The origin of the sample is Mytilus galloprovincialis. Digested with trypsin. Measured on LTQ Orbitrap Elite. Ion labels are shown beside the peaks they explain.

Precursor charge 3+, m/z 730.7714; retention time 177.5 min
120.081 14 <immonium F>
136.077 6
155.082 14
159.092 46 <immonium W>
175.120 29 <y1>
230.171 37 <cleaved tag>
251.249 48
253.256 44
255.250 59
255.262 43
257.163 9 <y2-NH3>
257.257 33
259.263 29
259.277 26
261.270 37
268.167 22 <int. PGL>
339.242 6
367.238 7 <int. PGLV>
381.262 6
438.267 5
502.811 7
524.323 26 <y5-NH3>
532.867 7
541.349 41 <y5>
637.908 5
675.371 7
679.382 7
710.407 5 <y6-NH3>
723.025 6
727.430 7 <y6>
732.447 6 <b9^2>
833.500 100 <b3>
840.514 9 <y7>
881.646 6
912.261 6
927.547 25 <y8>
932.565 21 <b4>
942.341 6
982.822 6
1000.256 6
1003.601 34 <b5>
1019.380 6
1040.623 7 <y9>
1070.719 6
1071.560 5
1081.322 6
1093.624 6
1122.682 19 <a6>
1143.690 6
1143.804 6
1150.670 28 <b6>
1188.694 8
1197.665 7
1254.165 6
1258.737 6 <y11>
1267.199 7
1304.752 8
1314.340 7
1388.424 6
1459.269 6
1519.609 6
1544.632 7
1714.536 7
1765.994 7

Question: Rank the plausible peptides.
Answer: [TMT6plex]-K[TMT6plex]MDVAFISLWPGLVR
Probability correct: 99%